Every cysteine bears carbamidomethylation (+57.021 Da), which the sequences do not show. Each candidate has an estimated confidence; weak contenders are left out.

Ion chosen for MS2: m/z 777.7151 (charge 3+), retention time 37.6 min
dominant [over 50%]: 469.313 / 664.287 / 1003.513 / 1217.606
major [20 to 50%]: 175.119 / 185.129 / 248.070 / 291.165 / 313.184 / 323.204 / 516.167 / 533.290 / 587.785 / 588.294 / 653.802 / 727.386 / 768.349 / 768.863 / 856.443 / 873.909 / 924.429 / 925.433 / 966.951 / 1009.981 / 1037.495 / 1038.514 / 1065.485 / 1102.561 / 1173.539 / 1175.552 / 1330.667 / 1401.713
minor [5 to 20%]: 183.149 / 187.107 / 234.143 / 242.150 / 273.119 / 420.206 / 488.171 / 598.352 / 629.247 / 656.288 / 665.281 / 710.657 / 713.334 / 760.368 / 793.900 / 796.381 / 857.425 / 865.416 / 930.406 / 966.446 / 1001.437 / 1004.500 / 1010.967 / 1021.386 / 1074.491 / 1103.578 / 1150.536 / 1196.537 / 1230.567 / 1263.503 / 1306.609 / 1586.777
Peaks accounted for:
b2	185.129
int. LQ	242.150
int. QSG	273.119
y5-NH3++	291.165
b3	313.184
int. PPK	323.204
y7-NH3++	420.206
y4	469.313
y5	598.352
y6	727.386
y15++	793.900
y7	856.443
y16-NH3++	865.416
y16++	873.909
b10	930.406
y18++	966.446
y18++ iso1	966.951
b11	1001.437
y8	1003.513
y19++	1009.981
y20-NH3++	1065.485
y9	1102.561
y10	1217.606
y11	1330.667
y12	1401.713
y15	1586.777
Assignment: ALQSGQCGGAAIDVFEEEPPKK
Estimated confidence: very strong
Modifications: only the fixed ones
Precursor mass error: +0.9 ppm
Intensity explained: 47%
Cleavages seen: 14 of 21
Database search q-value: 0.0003
Protein's organism: Psylliodes chrysocephalus
Neutral mass: 2330.123 Da
Order taken from the database: A1-L2, G5-Q6, G8-A10, P19-K22

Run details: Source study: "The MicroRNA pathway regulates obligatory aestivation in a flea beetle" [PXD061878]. Organism: Psylliodes chrysocephalus. Sample details: material: whole body, adult females (pool of 4). Proteins were subjected to digestion with trypsin. Precursors were fragmented using HCD; instrument: Q Exactive.